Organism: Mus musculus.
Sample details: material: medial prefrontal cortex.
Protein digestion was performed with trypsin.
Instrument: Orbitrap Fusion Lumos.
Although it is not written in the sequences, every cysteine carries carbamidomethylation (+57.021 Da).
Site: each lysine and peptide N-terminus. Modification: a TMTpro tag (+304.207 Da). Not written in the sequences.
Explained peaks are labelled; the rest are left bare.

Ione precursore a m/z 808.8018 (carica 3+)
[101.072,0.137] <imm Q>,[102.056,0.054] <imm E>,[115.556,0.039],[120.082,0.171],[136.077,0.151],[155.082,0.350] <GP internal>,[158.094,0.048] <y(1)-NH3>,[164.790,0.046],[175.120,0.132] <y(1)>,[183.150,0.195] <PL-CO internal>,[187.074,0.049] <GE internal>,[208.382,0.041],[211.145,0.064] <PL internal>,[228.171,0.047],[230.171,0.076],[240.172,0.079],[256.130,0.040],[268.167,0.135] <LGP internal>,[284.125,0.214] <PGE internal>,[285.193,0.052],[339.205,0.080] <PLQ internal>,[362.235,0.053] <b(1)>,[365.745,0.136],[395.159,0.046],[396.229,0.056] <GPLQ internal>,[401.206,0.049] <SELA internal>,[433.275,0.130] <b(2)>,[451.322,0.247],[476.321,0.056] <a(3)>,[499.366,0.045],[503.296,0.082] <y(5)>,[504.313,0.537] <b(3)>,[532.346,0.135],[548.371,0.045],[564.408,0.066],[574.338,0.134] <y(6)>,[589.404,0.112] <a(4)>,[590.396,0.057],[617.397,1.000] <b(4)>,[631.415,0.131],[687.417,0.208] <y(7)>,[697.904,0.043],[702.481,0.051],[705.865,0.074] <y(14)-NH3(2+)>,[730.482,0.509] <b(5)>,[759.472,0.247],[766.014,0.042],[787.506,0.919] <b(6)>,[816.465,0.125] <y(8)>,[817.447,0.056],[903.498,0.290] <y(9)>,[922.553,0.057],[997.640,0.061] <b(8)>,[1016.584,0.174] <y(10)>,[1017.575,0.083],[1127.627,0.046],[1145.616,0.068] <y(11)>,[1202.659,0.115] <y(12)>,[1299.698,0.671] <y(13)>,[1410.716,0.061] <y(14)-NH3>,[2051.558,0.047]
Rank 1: GAALLGPLQPGELSELASGLAR
Certainty: 99%
Mods: only the fixed ones | Formula: C101[13C]7H183N27[15N]2O33 | Calculated monoisotopic mass: 2423.3709 Da | Error: +5.2 ppm | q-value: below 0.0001 | Protein match: LON peptidase N-terminal domain and ring finger 2 (Lonrf2, F6ZE64) | Taxon: Mus musculus | Measured neutral mass: 2423.384 Da | Order not shown by the fragments: P7-L8, S18-A21